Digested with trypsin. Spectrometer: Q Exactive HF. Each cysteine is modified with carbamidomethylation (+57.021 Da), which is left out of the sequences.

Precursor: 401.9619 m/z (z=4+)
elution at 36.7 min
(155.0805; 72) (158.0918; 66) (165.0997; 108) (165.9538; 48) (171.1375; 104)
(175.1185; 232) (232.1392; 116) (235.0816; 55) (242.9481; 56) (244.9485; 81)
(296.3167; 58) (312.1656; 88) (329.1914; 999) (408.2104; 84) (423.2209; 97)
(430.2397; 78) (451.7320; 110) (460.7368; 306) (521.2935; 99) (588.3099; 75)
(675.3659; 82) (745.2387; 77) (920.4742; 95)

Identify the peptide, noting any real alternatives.
NHRLPGSTGPGTTPGR
Certainty: 0.99

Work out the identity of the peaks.
155.0805 int(PG), 158.0918 y1-NH3, 165.0997 y3(2+), 175.1185 y1, 232.1392 y2, 235.0816 b2-NH3, 312.1656 y3-NH3, 329.1914 y3, 408.2104 b3, 423.2209 b8-H2O(2+), 430.2397 y4, 451.7320 b9-H2O(2+), 460.7368 b9(2+), 521.2935 b4, 588.3099 y6, 675.3659 b6, 920.4742 b9

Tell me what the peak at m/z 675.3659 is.
What appears at m/z 675.3659 is b6, namely the first 6 residues (NHRLPG), charge 1+.

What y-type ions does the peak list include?
y1, y2, y3, y4 and y6.

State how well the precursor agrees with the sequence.
Against the calculated m/z of 401.9618, the error is +0.4 ppm.